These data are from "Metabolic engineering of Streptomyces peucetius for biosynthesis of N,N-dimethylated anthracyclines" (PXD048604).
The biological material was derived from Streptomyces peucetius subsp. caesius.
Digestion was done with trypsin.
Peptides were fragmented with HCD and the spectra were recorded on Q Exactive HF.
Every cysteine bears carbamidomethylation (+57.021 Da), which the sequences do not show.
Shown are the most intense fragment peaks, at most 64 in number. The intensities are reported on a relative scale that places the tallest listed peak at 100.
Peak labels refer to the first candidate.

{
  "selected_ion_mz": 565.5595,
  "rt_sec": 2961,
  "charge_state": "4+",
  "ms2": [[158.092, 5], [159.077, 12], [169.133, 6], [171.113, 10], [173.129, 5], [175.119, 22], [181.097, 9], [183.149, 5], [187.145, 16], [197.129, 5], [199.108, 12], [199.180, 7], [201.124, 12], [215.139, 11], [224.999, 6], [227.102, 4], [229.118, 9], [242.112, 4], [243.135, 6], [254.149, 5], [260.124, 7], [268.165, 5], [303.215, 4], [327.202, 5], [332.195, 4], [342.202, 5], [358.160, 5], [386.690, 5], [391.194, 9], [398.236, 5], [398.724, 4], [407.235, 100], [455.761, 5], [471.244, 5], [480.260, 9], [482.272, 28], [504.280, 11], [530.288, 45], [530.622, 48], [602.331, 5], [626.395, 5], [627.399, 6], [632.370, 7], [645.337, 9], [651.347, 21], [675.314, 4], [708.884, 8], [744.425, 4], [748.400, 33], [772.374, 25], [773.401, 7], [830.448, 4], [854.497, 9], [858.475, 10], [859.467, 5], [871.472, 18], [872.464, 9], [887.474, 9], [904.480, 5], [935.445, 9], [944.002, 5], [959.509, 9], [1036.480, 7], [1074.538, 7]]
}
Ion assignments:
175.119,y1 +R
391.194,y3 +SE
504.280,y4 +L
632.370,y5 +K
858.475,y7 +PE
959.509,y8 +T
480.260,y8++
1074.538,y9 +D
708.884,y12++ +LTK
773.401,y13++ +E
887.474,y15++ +DL
944.002,y16++ +L
159.077,b2 +TG
260.124,b3 +T
158.092,y1-NH3
242.112,b3-H2O
Possible sequences:
1. TGTLLDLELTKDTPEKLSER | 99%
Formula: C97H167N25O36
Calculated mass: 2258.2006 Da
Share of listed intensity explained: 20%
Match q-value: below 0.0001
Organism: Streptomyces peucetius
Precursor neutral mass: 2258.209 Da